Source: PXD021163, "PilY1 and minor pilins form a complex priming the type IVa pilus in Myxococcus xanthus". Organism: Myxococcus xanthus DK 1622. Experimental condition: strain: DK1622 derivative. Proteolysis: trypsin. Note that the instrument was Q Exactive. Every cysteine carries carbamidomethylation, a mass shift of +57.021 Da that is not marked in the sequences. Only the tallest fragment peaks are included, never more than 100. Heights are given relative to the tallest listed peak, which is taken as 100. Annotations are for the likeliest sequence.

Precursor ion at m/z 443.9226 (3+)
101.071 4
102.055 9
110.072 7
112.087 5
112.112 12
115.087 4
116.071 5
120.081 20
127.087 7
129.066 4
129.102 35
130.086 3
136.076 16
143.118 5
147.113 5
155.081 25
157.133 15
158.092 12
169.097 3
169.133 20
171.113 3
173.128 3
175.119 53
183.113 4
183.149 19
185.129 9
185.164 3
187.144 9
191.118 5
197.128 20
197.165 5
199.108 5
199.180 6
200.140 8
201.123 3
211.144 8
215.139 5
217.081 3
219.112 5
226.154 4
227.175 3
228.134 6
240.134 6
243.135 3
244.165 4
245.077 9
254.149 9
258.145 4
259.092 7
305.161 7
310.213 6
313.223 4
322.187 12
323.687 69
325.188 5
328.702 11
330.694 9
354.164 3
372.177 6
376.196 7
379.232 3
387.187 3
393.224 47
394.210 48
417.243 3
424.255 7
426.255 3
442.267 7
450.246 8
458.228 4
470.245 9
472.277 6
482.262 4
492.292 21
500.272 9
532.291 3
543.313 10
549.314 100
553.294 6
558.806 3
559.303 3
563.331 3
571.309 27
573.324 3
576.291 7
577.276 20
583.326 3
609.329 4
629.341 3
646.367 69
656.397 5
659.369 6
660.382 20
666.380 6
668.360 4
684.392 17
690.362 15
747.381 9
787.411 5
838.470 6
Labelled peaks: 102.055 = immonium E, 112.087 = immonium R-17, 120.081 = immonium F, 127.087 = int PG-28, 143.118 = int VA-28, 155.081 = int PG, 157.133 = a2, 158.092 = y1-17, 171.113 = int VA, 175.119 = y1, 183.149 = int LP-28, 185.129 = b2, 191.118 = int AF-28, 200.140 = int AK, 211.144 = int LP, 215.139 = int EL-28, 219.112 = int AF, 240.134 = int KE-18, 243.135 = int EL, 254.149 = int PGV, 258.145 = int KE, 259.092 = int EE, 305.161 = y2-17, 313.223 = b3, 322.187 = y2, 323.687 = y6^2, 354.164 = int EEL-18, 372.177 = int EEL, 376.196 = y3-17, 387.187 = int KEE, 393.224 = y3, 424.255 = b4-18, 442.267 = b4, 492.292 = y4, 500.272 = y9-18^2, 532.291 = y5-17, 543.313 = a5, 549.314 = y5, 553.294 = b5-18, 571.309 = b5, 573.324 = y10^2, 629.341 = y6-17, 646.367 = y6, 656.397 = a6, 666.380 = b6-18, 684.392 = b6, 838.470 = b8
Peptide call: LAKEELPGVAFR
Certainty: 99%
Modifications: none
Calculated mass: 1328.7452 Da
Precursor error: +0.6 ppm
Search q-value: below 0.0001
Protein: DUF1343 domain-containing protein (MXAN_4187, Q1D4R1)
Residues: 285-296
Measured neutral mass: 1328.746 Da
Stretches of unproven order: L1-A2
Further peaks fit a co-eluting peptide: GAVPLFAGR (2+), giving 129.066 = b2, 228.134 = b3, 325.188 = b4, 450.246 = y4, 563.331 = y5, 660.382 = y6